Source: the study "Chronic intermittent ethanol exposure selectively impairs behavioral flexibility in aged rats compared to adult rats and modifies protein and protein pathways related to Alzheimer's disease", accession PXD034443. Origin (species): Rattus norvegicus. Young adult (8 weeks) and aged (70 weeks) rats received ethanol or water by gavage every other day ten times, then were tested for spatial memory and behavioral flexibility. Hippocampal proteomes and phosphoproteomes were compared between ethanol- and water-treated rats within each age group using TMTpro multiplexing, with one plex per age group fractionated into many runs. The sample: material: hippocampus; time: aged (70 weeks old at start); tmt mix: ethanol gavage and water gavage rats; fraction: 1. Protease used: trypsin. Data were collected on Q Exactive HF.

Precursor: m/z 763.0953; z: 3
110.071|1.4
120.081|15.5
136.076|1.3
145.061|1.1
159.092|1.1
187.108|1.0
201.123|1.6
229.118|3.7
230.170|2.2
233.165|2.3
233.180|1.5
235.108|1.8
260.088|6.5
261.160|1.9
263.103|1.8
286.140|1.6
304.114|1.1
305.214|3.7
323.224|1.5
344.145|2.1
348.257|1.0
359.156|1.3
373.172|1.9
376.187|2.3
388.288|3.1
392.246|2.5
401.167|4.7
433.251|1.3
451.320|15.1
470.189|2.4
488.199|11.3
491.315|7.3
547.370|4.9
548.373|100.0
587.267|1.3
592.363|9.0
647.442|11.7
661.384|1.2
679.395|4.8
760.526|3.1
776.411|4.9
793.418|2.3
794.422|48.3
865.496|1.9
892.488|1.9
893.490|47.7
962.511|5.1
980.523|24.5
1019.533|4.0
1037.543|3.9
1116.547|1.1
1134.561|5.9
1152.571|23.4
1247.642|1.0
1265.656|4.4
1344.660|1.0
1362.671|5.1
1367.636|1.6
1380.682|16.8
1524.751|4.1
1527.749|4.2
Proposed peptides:
  (+304.21)-SVTSDVSGDLDFLVPK(+304.21) | 0.99
Modifications: a TMTpro tag on the N-terminus and a TMTpro tag on K16 | Precursor error: +1.6 ppm | Intensity explained: 90% | Bonds covered: 15 of 15 | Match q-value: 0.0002
Peak identities:
y2 548.37
b5 794.42
b6 893.49
b7 980.52
b9 1152.57
b11 1380.68
immonium F 120.08
y1 451.32
y3 647.44
b3 592.36
b2 491.32
int(SGD) 260.09
b9-H2O 1134.56
b7-H2O 962.51
b11-H2O 1362.67
b5-H2O 776.41
b4 679.40
int(GDLD) 401.17
b10 1265.66
b12 1527.75
b8-H2O 1019.53
b8 1037.54
tag ion 305.21
int(DL) 229.12
y4 760.53
b1 392.25
int(LDF) 376.19
int(FL-CO) 233.17
int(DLD) 344.15
int(FL) 261.16
int(SGDL) 373.17
a6 865.50
int(DF-CO) 235.11
int(DF) 263.10
int(VT) 201.12
int(GDL) 286.14
int(DVSG) 359.16
b4-H2O 661.38
int(SG) 145.06
int(TSD) 304.11
int(VS) 187.11
b10-H2O 1247.64